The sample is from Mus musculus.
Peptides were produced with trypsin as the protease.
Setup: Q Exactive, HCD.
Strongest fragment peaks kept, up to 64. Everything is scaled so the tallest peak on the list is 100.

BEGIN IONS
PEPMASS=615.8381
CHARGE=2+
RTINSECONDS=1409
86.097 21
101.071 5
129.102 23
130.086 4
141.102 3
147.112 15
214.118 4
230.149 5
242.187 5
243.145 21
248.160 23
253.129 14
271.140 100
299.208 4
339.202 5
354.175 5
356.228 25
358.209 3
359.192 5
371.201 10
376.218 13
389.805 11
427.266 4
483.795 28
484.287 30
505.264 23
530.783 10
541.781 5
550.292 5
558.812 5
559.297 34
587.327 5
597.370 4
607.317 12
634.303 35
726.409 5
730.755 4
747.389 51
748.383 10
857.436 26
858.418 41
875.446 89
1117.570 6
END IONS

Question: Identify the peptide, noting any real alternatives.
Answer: LK[+114.0429]QIEEQTK (99%)

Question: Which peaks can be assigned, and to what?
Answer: L/I immonium 86.10, Q immonium 101.07, y1-H2O 129.10, y1-NH3 130.09, y1 147.11, y2-H2O 230.15, y2 248.16, b2-NH3 339.20, b2 356.23, y3-H2O 358.21, y3-NH3 359.19, int. K[+114.0429]Q 371.20, y3 376.22, b3 484.29, y4 505.26, y8-H2O++ 550.29, y8++ 559.30, b4 597.37, y5 634.30, b5 726.41, y6 747.39, y7-H2O 857.44, y7-NH3 858.42, y7 875.45

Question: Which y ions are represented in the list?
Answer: y1, y2, y3, y4, y5, y6, y7 and y8.